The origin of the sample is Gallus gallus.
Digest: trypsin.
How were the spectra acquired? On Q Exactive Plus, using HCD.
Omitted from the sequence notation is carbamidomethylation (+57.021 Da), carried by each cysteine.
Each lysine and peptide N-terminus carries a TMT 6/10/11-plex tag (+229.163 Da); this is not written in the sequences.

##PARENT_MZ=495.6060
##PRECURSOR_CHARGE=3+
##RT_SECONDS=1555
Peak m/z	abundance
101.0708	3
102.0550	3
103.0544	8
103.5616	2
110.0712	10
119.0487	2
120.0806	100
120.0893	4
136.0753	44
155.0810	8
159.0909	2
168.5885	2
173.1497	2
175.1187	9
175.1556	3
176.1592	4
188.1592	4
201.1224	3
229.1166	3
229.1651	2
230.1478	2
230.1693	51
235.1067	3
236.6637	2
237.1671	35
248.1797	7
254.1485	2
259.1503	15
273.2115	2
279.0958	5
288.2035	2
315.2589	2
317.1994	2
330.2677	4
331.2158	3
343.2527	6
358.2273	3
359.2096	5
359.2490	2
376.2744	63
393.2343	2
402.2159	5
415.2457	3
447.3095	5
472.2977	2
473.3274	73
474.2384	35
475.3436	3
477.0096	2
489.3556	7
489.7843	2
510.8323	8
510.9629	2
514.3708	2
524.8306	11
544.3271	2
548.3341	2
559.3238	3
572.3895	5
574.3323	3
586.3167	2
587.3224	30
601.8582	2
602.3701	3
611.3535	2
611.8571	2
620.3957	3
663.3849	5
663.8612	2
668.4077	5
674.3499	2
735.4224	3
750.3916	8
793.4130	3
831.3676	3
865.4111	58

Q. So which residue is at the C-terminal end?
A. That is lysine (K).

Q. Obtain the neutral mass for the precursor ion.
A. The value is 1483.796 Da, the product of (m/z − 1.00728) and 3.

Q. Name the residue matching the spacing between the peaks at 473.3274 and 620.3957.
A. They sit 147.0683 apart, and that matches phenylalanine (F) (residue mass 147.0684).

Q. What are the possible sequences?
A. EDLYDFPK, probability 0.99

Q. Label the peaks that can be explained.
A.
| m/z | ion |
|---|---|
| 376.2744 | y1 +K |
| 473.3274 | y2 +P |
| 237.1671 | y2++ |
| 620.3957 | y3 +F |
| 735.4224 | y4 +D |
| 359.2096 | b1 +E |
| 474.2384 | b2 +D |
| 587.3224 | b3 +L |
| 750.3916 | b4 +Y |
| 865.4111 | b5 +D |
| 359.2490 | y1-NH3 |
| 331.2158 | a1 |
| 559.3238 | a3 |
| 201.1224 | int DL-CO |
| 229.1166 | int DL |
| 279.0958 | int YD |
| 102.0550 | immonium E |
| 120.0806 | immonium F |
| 136.0753 | immonium Y |
| 230.1693 | whole tag |

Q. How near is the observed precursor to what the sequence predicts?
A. The calculated value is m/z 495.6061, and the resulting error is -0.2 ppm.

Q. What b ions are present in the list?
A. b1, b2, b3, b4 and b5.

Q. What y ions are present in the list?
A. y1, y2, y3 and y4.

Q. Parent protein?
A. Tight junction protein 2 (TJP2, A0A8V0YY64), residues 1054 to 1061; it is shared, with other genes numbering 1.